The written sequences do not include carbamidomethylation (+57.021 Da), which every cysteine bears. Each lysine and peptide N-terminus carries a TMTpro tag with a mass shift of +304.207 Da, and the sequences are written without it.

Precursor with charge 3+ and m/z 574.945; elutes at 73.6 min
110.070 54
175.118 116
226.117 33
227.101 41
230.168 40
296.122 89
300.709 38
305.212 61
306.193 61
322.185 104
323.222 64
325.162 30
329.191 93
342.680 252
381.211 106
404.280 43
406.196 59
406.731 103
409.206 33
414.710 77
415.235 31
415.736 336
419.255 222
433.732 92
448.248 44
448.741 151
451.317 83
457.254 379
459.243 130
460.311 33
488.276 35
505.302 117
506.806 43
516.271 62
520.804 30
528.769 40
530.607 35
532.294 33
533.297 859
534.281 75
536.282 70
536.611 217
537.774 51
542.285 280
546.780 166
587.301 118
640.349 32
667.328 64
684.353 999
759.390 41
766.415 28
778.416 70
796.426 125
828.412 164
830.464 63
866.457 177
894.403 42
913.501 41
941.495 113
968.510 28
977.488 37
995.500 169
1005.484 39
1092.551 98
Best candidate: NNPES(ph)LPQHFR, probability 0.99
Mods: phosphorylation on S5; Formula: C66[13C]7H113N20[15N]2O24P; Monoisotopic mass: 1721.8211 Da; Intensity explained: 60%; Bonds covered: 8 of 10; Observed mass: 1721.813 Da
Assignments: imm. H (110.070) | y_1 (175.118) | int. PQ (226.117) | int. PE (227.101) | intact tag (305.212) | y_2 (322.185) | y_5(2+) (342.680) | b_1 (419.255) | y_7-H3PO4(2+) (433.732) | y_3 (459.243) | a_2 (505.302) | b_2-NH3 (516.271) | b_2 (533.297) | parent-H3PO4(3+) (542.285) | y_9-H3PO4(2+) (546.780) | y_4 (587.301) | y_5-NH3 (667.328) | y_5 (684.353) | b_4 (759.390) | b_5-H3PO4 (828.412) | y_7-H3PO4 (866.457) | b_6-H3PO4 (941.495) | y_8-H3PO4 (995.500) | y_9-H3PO4 (1092.551)

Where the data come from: The sample: fraction: 6. The digesting enzyme was trypsin. MS/MS fragmentation: HCD.